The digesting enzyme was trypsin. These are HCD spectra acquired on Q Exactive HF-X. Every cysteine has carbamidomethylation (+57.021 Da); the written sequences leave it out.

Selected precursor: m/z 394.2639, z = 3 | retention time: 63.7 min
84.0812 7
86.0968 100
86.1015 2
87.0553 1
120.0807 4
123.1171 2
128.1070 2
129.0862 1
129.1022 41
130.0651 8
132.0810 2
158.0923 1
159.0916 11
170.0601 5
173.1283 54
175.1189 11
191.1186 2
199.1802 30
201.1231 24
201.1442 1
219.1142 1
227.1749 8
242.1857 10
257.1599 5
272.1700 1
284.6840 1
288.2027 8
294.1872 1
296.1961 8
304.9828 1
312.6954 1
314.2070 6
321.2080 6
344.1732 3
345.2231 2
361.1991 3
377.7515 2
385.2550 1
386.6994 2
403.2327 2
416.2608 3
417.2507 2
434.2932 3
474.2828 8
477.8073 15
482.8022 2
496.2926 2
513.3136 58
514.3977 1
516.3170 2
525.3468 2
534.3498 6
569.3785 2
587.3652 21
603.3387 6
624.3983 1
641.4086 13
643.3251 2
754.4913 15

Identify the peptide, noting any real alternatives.
ILSILKPAGIR, 0.99

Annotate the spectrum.
imm K-17 (84.0812), imm L/I (86.0968), y1-17 (158.0923), int(LS-28) (173.1283), y1 (175.1189), a2 (199.1802), int(LS) (201.1231), b2 (227.1749), int(LK) (242.1857), y5^2 (257.1599), y2 (288.2027), b3-18 (296.1961), y6-17^2 (312.6954), b3 (314.2070), y6^2 (321.2080), y3 (345.2231), y7^2 (377.7515), y4 (416.2608), y8^2 (434.2932), y9^2 (477.8073), y5 (513.3136), y10-18^2 (525.3468), y10^2 (534.3498), y6 (641.4086), y7 (754.4913)

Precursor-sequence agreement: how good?
The m/z should be 394.2641 in theory, so the error is -0.4 ppm.

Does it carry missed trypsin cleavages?
No.